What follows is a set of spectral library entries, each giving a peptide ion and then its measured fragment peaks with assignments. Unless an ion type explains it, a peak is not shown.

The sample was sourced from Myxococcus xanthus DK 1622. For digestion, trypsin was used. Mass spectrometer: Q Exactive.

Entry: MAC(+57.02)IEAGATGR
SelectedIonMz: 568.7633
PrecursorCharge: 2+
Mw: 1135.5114
masses: [661.326, 133.043, 532.284, 363.115, 774.411, 246.127, 461.247, 175.090, 104.053, 934.441, 203.085, 274.122, 232.076, 1005.474, 175.119, 335.119, 86.097, 403.164, 333.188, 643.313, 232.139, 158.092, 474.199, 404.224, 316.162, 345.159, 112.087, 84.045, 204.080, 243.134, 917.414, 301.150, 458.718, 102.055, 444.220, 467.723, 515.257]
heights: [100, 75, 57, 53, 48, 47, 40, 36, 34, 31, 26, 16, 15, 13, 10, 10, 9, 8, 7, 7, 6, 5, 5, 5, 4, 3, 2, 2, 2, 2, 2, 2, 2, 1, 1, 1, 1]
annotation: ["y_7", "immonium C(cam)", "y_6", "b_3", "y_8", "int C(+57.02)I-CO", "y_5", "a_2", "immonium M", "y_9", "b_2", "int C(+57.02)I", "int AC(+57.02)", "y_10", "y_1", "a_3", "immonium L/I", "int C(+57.02)IE", "y_3", "y_7-H2O", "y_2", "y_1-NH3", "int AC(+57.02)IE", "y_4", "y_3-NH3", "int AC(+57.02)I", "immonium R-NH3", "immonium E-H2O", "int AC(+57.02)-CO", "int IE", "y_9-NH3", "int AGAT", "y_9-H2O²⁺", "immonium E", "y_5-NH3", "y_9²⁺", "y_6-NH3"]
Certainty: secure, 99%

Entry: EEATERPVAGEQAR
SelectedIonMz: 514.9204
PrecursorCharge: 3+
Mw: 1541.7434
masses: [642.834, 607.319, 556.794, 631.311, 175.118, 560.276, 241.082, 231.097, 827.431, 374.214, 492.272, 187.072, 707.352, 698.311, 894.420, 145.097, 129.066, 173.092, 312.120, 458.234, 159.077]
heights: [100, 77, 52, 42, 35, 31, 30, 27, 23, 23, 22, 19, 11, 9, 8, 8, 8, 8, 7, 6, 5]
annotation: ["y_12²⁺", "y_11²⁺", "y_10²⁺", "y_6", "y_1", "y_5", "b_2-H2O", "a_2", "y_8", "y_3", "y_9²⁺", "int GE", "y_13²⁺", "b_6-H2O", "b_8-H2O", "int AT-CO", "int AG", "int AT", "b_3-H2O", "int ATER", "int GE-CO"]
Certainty: secure, 99%

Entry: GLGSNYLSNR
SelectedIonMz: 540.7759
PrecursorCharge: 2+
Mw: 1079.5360
masses: [143.118, 910.435, 86.097, 171.113, 489.278, 376.194, 652.340, 766.383, 175.119, 228.134, 853.414, 87.056, 289.161, 893.415, 892.423]
heights: [100, 53, 52, 39, 37, 37, 28, 20, 12, 11, 10, 9, 7, 5, 3]
annotation: ["a_2", "y_8", "immonium L/I", "b_2", "y_4", "y_3", "y_5", "y_6", "y_1", "b_3", "y_7", "immonium N", "y_2", "y_8-NH3", "y_8-H2O"]
Certainty: secure, 99%

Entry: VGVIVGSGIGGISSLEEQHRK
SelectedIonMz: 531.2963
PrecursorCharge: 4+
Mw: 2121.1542
masses: [670.849, 557.286, 826.415, 1113.565, 256.166, 147.113, 369.249, 642.339, 513.771, 697.372, 651.382, 669.392, 270.181, 568.335, 1026.529, 228.135, 157.096, 470.256, 939.503, 341.254, 662.339, 440.277, 303.213]
heights: [100, 69, 26, 22, 22, 18, 17, 16, 16, 16, 15, 14, 14, 13, 12, 12, 12, 11, 11, 10, 10, 9, 9]
annotation: ["y_12²⁺", "y_9²⁺", "y_6", "y_9", "b_3", "y_1", "b_4", "y_11²⁺", "y_8²⁺", "y_5", "b_8-H2O", "b_8", "int GVI", "y_4", "y_8", "int GIG", "b_2", "y_7²⁺", "y_7", "a_4", "y_12-NH3²⁺", "y_3", "y_2"]
Certainty: secure, 99%

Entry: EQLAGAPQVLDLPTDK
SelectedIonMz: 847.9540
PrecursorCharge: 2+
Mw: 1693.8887
masses: [1125.617, 460.241, 258.109, 353.182, 240.098, 1253.673, 424.218, 129.102, 325.187, 573.323, 481.239, 553.297, 226.119, 688.347, 1437.801, 371.193, 129.066, 242.150, 313.187, 442.230, 157.134, 801.434, 185.128, 147.113, 228.134, 570.287, 563.311]
heights: [100, 61, 59, 51, 43, 34, 27, 26, 26, 25, 24, 18, 16, 15, 15, 14, 14, 14, 8, 8, 7, 7, 7, 7, 6, 6, 6]
annotation: ["y_10", "y_4", "b_2", "b_3-H2O", "b_2-H2O", "y_12", "b_4-H2O", "y_1-H2O", "int PQV", "y_5", "b_5-H2O", "int PQVLD", "int PQ", "y_6", "y_14", "b_3", "int AG", "int QL", "int QLA", "b_4", "int LA-CO", "y_7", "int LA", "y_1", "int QV", "b_6", "y_10²⁺"]
Certainty: secure, 99%